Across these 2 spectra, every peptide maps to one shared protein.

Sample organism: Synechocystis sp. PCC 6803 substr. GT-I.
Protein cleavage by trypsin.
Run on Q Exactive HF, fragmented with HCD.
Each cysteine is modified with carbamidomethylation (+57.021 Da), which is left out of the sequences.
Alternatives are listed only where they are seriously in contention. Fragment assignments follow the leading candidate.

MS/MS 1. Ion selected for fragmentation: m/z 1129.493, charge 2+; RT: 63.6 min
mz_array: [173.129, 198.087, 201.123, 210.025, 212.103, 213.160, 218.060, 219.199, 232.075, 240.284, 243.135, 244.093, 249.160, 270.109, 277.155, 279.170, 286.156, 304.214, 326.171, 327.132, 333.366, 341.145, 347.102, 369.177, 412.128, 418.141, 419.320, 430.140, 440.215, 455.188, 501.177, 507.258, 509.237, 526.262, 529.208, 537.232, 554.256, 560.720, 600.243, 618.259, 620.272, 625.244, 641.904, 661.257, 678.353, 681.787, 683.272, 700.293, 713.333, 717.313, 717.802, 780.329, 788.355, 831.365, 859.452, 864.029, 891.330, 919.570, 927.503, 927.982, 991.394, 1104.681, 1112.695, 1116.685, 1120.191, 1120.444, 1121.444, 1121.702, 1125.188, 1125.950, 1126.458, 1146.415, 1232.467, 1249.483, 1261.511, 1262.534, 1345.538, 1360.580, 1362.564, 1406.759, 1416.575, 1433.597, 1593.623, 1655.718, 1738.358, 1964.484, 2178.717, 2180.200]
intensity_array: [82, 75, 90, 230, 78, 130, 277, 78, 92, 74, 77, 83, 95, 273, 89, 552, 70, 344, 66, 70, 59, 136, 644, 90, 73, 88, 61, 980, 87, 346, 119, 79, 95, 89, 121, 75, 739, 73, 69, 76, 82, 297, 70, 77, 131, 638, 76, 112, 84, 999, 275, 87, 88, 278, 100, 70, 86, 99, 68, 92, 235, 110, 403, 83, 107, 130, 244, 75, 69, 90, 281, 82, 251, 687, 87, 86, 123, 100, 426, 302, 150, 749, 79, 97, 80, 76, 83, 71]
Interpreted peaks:
279.170	y2 +LF
212.103	b2 +NP
327.132	b3 +D
455.188	b4 +Q
554.256	b5 +V
717.313	b6 +Y
831.365	b7 +N
991.394	b8 +C
1120.444	b9 +E
1249.483	b10 +E
1362.564	b11 +L
1433.597	b12 +A
1593.623	b13 +C
537.232	b5-NH3
700.293	b6-NH3
1232.467	b10-NH3
1345.538	b11-NH3
1416.575	b12-NH3
526.262	a5
341.145	int PDQ
347.102	int CGE
418.141	int ACGE
440.215	int PDQV
Candidates:
* NPDQVYNCEELACGETVLF 0.99

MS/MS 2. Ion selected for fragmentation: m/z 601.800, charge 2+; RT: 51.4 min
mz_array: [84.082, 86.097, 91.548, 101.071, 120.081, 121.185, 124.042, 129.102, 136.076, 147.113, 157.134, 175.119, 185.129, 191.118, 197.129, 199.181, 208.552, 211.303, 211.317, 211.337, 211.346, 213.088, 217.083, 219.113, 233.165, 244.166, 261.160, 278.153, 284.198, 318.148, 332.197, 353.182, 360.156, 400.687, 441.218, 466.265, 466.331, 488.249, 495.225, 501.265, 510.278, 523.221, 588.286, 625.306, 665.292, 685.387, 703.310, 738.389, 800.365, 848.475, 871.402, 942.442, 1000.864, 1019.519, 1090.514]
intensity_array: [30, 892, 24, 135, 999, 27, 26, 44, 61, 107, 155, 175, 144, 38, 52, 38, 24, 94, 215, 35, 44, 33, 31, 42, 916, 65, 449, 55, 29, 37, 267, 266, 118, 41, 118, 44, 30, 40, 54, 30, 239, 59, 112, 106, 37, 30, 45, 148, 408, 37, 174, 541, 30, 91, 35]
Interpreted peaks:
147.113	y1 +K
278.153	y2 +M
441.218	y3 +Y
588.286	y4 +F
703.310	y5 +D
800.365	y6 +P
400.687	y6++
871.402	y7 +A
942.442	y8 +A
261.160	b2 +LF
332.197	b3 +A
129.102	y1-H2O
233.165	a2
191.118	int FA-CO
213.088	int PD
219.113	int FA
360.156	int PDF
523.221	int PDFY
84.082	K-NH3 immonium
86.097	L/I immonium
120.081	F immonium
136.076	Y immonium
Candidates:
* LFAAPDFYMK 0.99

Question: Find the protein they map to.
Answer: D-fructose 1,6-bisphosphatase class 2/sedoheptulose 1,7-bisphosphatase (slr2094, P73922).

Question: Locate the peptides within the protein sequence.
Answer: LFAAPDFYMK (124-133), NPDQVYNCEELACGETVLF (274-292).

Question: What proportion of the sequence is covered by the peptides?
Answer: The peptides include 29 of the 345 residues of the protein (8%).